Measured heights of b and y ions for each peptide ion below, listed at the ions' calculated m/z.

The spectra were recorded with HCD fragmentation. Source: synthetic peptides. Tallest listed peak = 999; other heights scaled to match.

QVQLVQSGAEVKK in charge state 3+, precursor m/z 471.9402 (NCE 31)
-----
147.113 246 = y(1)
228.134 309 = b(2)
275.208 267 = y(2)
356.193 180 = b(3)
359.708 177 = y(7)^2
374.276 75 = y(3)
423.738 191 = y(8)^2
469.277 474 = b(4)
473.272 256 = y(9)^2
529.814 161 = y(10)^2
568.345 133 = b(5)
574.356 84 = y(5)
593.843 158 = y(11)^2
631.377 384 = y(6)
718.409 999 = y(7)
846.468 345 = y(8)
945.536 115 = y(9)
-----

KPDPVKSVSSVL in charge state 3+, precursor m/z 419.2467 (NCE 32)
-----
132.102 999 = y(1)
226.155 206 = b(2)
231.170 35 = y(2)
341.182 219 = b(3)
426.253 46 = b(8)^2
513.285 67 = b(10)^2
537.303 223 = b(5)
665.398 94 = b(6)
752.430 51 = b(7)
851.499 61 = b(8)
938.531 35 = b(9)
1025.563 42 = b(10)
-----

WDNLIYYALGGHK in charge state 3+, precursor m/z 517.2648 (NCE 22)
-----
147.113 59 = y(1)
199.611 13 = y(4)^2
256.153 138 = y(5)^2
284.172 23 = y(2)
291.672 177 = y(6)^2
302.114 261 = b(2)
341.193 36 = y(3)
373.203 311 = y(7)^2
398.215 631 = y(4)
416.156 86 = b(3)
454.735 429 = y(8)^2
511.299 678 = y(5)
529.241 210 = b(4)
567.819 194 = y(10)^2
582.336 575 = y(6)
624.840 614 = y(11)^2
642.325 164 = b(5)
682.354 999 = y(12)^2
702.341 32 = b(12)^2
745.399 340 = y(7)
805.388 165 = b(6)
908.462 303 = y(8)
968.451 52 = b(7)
1021.547 60 = y(9)
1039.488 66 = b(8)
-----

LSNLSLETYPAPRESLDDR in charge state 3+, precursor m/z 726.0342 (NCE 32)
-----
175.119 133 = y(1)
201.123 69 = b(2)
290.146 344 = y(2)
315.166 150 = b(3)
405.173 4 = y(3)
428.250 28 = b(4)
494.246 17 = y(8)^2
515.282 16 = b(5)
529.765 11 = y(9)^2
578.291 123 = y(10)^2
605.289 22 = y(5)
628.366 3 = b(6)
659.823 82 = y(11)^2
710.347 261 = y(12)^2
734.332 5 = y(6)
774.868 332 = y(13)^2
831.410 396 = y(14)^2
874.926 999 = y(15)^2
931.468 194 = y(16)^2
988.490 152 = y(17)^2
1032.006 154 = y(18)^2
1155.575 5 = y(10)
-----

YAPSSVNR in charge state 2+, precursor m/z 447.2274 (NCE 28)
-----
175.119 11 = y(1)
235.108 99 = b(2)
330.177 999 = y(6)^2
365.696 32 = y(7)^2
388.230 10 = y(3)
475.262 78 = y(4)
562.294 143 = y(5)
659.347 405 = y(6)
730.384 19 = y(7)
-----

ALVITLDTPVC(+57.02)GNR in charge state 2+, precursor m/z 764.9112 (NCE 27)
-----
175.119 29 = y(1)
185.128 523 = b(2)
284.197 999 = b(3)
289.162 12 = y(2)
346.183 76 = y(3)
397.281 205 = b(4)
402.195 12 = y(7)^2
498.329 210 = b(5)
506.214 119 = y(4)
516.251 18 = y(9)^2
566.774 39 = y(10)^2
605.282 22 = y(5)
611.413 46 = b(6)
623.316 56 = y(11)^2
672.851 15 = y(12)^2
702.335 618 = y(6)
726.440 32 = b(7)
803.383 478 = y(7)
827.487 43 = b(8)
918.410 782 = y(8)
1023.608 3 = b(10)
1031.494 441 = y(9)
1132.542 785 = y(10)
1183.639 2 = b(11)
1245.626 285 = y(11)
1344.694 42 = y(12)
-----

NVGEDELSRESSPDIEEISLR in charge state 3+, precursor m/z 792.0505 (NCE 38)
-----
175.119 464 = y(1)
214.119 347 = b(2)
271.140 64 = b(3)
375.235 140 = y(3)
488.319 260 = y(4)
617.362 279 = y(5)
746.404 222 = y(6)
809.408 54 = y(14)^2
859.488 422 = y(7)
865.950 230 = y(15)^2
930.471 329 = y(16)^2
974.515 117 = y(8)
987.984 167 = y(17)^2
1071.568 301 = y(9)
1081.016 999 = y(19)^2
1158.600 85 = y(10)
1245.632 149 = y(11)
1303.576 110 = b(12)
1374.675 91 = y(12)
-----